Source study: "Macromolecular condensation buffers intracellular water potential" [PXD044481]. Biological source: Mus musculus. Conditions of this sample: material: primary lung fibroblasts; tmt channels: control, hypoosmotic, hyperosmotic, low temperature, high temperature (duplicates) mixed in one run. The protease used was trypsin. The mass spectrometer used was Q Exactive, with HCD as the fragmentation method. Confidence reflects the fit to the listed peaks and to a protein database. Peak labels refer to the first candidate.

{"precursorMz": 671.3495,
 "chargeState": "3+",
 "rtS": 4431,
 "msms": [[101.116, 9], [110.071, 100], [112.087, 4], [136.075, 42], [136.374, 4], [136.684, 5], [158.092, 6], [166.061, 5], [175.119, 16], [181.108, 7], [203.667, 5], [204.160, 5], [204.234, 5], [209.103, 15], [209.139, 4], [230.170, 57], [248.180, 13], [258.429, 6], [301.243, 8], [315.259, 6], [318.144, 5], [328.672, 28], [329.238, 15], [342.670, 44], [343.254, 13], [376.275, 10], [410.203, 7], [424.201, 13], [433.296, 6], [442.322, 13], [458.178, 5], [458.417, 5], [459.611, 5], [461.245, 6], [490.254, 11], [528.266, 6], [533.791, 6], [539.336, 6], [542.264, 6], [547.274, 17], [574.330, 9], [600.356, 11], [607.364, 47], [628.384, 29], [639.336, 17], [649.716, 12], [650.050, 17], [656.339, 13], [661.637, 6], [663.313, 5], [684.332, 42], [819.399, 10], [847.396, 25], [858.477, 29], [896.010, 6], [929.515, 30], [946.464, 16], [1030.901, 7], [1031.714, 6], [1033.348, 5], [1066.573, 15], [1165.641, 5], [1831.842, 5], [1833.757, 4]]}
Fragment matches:
  175.119 y1
  461.245 y4
  574.330 y5
  858.477 y8
  929.515 y9
  1066.573 y10
  533.791 y10 2+
  1165.641 y11
  490.254 b2
  547.274 b3
  684.332 b4
  342.670 b4 2+
  847.396 b5
  424.201 b5 2+
  946.464 b6
  542.264 b7 2+
  663.313 b10 2+
  158.092 y1-NH3
  656.339 y12-NH3 2+
  819.399 a5
  181.108 internal HA-CO
  209.103 internal HA
  110.071 imm. H
  112.087 imm. R-NH3
  136.075 imm. Y
  230.170 intact tag
Likeliest peptide: [+229.1629]-MEGHYVHAGNILGTQR
Probability correct: 0.99
Runners-up: none
PTMs: a TMT 6/10/11-plex tag on the N-terminus; Chemical formula: C84[13C]4H139N26[15N]O25S; Error: +0.3 ppm; Intensity explained: 60%; Bond coverage: 11 of 15; Source protein: Large ribosomal subunit protein bL27m (Mrpl27, Q99N92); Location: 56-71; Observed mass: 2011.027 Da; Order not shown by the fragments: M1-E2, G9-N10, G13-Q15